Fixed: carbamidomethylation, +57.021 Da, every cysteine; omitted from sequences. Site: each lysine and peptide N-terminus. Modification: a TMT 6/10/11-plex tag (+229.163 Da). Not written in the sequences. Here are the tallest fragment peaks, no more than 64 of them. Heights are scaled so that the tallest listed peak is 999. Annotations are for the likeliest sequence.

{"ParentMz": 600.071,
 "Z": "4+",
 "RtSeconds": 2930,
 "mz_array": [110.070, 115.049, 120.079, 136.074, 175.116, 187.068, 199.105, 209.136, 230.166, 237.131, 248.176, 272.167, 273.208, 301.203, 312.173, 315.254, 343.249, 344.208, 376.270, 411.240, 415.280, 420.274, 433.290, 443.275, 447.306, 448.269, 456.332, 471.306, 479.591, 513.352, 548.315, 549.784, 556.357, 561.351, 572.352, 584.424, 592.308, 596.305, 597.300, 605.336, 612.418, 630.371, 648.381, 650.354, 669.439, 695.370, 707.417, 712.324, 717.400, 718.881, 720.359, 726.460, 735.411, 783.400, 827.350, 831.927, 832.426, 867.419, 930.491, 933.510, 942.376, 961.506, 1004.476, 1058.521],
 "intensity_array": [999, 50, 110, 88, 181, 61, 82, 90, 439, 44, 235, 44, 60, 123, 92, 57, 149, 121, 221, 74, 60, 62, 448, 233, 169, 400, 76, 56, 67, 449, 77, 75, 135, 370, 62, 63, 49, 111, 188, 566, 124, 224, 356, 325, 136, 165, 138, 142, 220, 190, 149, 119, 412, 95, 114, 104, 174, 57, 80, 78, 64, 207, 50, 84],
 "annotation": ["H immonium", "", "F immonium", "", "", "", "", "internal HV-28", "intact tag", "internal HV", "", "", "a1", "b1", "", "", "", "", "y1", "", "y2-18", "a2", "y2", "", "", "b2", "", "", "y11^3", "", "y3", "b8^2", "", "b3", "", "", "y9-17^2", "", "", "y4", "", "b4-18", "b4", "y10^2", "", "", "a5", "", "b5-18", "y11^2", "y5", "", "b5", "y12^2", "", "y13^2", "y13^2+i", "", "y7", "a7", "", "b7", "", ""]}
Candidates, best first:
1. AFLSSPEHVNRPIN[Deamidated]GN[Deamidated]GK	0.99
Mods: deamidation on N14 and deamidation on N16 | Bond coverage: 14 of 17 | Measured neutral mass: 2396.255 Da

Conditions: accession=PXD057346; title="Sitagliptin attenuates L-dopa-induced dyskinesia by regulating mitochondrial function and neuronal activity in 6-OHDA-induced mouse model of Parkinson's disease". The analysed material came from Mus musculus. Recorded for this sample: run type: fraction series; material: striatum; mixed conditions: vehicle + L-dopa and sitagliptin + L-dopa; fraction: fraction 01. Protein digestion was performed with trypsin. Fragment spectra were generated by HCD and measured on Orbitrap Exploris 240.